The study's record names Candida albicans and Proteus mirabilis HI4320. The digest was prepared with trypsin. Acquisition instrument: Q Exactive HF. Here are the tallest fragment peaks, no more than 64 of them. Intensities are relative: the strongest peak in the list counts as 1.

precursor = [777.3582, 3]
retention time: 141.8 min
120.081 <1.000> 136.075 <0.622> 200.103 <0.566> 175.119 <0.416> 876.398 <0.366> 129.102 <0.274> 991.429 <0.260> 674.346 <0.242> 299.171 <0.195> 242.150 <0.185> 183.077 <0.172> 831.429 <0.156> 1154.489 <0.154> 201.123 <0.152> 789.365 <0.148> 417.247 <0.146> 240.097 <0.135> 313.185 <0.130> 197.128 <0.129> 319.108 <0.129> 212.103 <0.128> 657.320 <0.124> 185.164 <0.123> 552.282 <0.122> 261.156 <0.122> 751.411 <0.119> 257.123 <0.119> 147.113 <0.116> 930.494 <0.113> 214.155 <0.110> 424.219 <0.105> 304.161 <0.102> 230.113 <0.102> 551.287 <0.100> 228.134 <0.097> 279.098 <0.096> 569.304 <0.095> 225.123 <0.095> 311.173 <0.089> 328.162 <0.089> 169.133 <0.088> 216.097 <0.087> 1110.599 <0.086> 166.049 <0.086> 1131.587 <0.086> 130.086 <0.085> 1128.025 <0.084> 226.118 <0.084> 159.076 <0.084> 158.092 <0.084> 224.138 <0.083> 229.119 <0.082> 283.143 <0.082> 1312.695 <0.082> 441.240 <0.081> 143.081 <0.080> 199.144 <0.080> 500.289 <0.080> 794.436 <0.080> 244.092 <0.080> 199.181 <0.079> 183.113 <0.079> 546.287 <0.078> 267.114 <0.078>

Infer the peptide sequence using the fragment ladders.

The precursor m/z of 777.3582 at charge 3+ translates to a neutral mass of 2329.053 Da.

y fragments, read from the C-terminus, starting with one water and one proton (19.018):
y1 175.119: +156.101 = R
y2 304.161: +129.042 = E
y3 417.247: +113.086 = L/I
y4 546.287: +129.040 = E
y5 674.346: +128.059 = Q
y6 789.365: +115.019 = D
y7 876.398: +87.033 = S
y8 991.429: +115.031 = D
y9 1154.489: +163.060 = Y
Step from the final y ion to the whole peptide (MH+): 1175.57 = unidentified residues

b series (read from the N-terminus; start 1.007, a proton):
b2 242.150: +241.143 = a gap that fits L/I + Q (order open)
b3 313.185: +71.035 = A
b4 441.240: +128.055 = Q
b5 569.304: +128.064 = Q

b 569.304 plus y 1154.489 differs from the neutral mass plus two protons by 607.27 = unidentified residues

These steps get as far as {241.143}AQQ{607.27}YDSDQELER, leaving the gaps open. Read L as L or I.

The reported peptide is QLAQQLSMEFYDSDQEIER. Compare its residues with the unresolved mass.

QL accounts for the 241.143 gap (calc. 241.143).
LSMEF accounts for the 607.27 gap (calc. 607.268).
Its calculated mass is 2329.053 Da, and the precursor gives 2329.053.

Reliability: very high, 99%
Fragment annotation: 120.081 imm. F | 136.075 imm. Y | 158.092 y1-NH3 | 175.119 y1 | 183.113 internal-LS-H2O | 200.103 internal-AQ | 201.123 internal-LS | 214.155 a2 | 216.097 internal-DQ-CO | 224.138 b2-H2O | 225.123 b2-NH3 | 242.150 b2 | 244.092 internal-DQ | 257.123 internal-QQ | 279.098 internal-YD | 304.161 y2 | 313.185 b3 | 328.162 internal-AQQ | 417.247 y3 | 424.219 b4-NH3 | 441.240 b4 | 546.287 y4 | 551.287 b5-H2O | 552.282 b5-NH3 | 569.304 b5 | 657.320 y5-NH3 | 674.346 y5 | 751.411 b7-H2O | 789.365 y6 | 876.398 y7 | 991.429 y8 | 1154.489 y9